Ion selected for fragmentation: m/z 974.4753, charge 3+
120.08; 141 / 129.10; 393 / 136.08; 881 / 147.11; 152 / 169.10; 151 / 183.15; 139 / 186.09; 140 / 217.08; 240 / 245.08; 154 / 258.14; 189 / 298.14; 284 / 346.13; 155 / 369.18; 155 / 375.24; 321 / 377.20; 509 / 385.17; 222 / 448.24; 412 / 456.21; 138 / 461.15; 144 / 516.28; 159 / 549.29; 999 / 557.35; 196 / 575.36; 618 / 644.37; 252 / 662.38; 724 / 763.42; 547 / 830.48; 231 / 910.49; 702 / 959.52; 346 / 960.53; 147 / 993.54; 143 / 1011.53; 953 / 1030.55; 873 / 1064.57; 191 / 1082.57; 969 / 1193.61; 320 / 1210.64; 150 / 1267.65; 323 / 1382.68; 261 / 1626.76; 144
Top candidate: KFVTVSPAEAYTDEDGQATFTITATEK with an M+1 precursor
Estimated confidence: firm, 99%
Modified residues: none
Elemental formula: C129H198N30O47
Source protein: Big-1 domain-containing protein (BIY37_01210, A0A1V6M312)
Location: 10-36
Neutral mass: 2920.404 Da (M+1 peak)
Fragment ions:
120.08; 141 = immonium F / 129.10; 393 = y1-H2O / 136.08; 881 = immonium Y / 147.11; 152 = y1 / 169.10; 151 = PA internal / 183.15; 139 = n/a / 186.09; 140 = GQ internal / 217.08; 240 = TD internal / 245.08; 154 = DE internal / 258.14; 189 = y2-H2O / 298.14; 284 = PAE internal / 346.13; 155 = TDE internal / 369.18; 155 = PAEA internal / 375.24; 321 = b3 / 377.20; 509 = y3 / 385.17; 222 = SPAE internal / 448.24; 412 = y4 / 456.21; 138 = n/a / 461.15; 144 = TDED internal / 516.28; 159 = n/a / 549.29; 999 = y5 / 557.35; 196 = b5-H2O / 575.36; 618 = b5 / 644.37; 252 = b6-H2O / 662.38; 724 = b6 / 763.42; 547 = y7 / 830.48; 231 = b8 / 910.49; 702 = y8 / 959.52; 346 = b9 / 960.53; 147 = n/a / 993.54; 143 = y9-H2O / 1011.53; 953 = y9 / 1030.55; 873 = b10 / 1064.57; 191 = y10-H2O / 1082.57; 969 = y10 / 1193.61; 320 = b11 / 1210.64; 150 = y11 / 1267.65; 323 = y12 / 1382.68; 261 = y13 / 1626.76; 144 = y15

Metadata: Species listed for the study: Candidatus Kuenenia stuttgartensis and Candidatus Brocadia sapporoensis. Sample details: material: enrichment culture biomass. The peptides come from proteins digested with trypsin. Mass spectrometer Q Exactive, fragmentation HCD.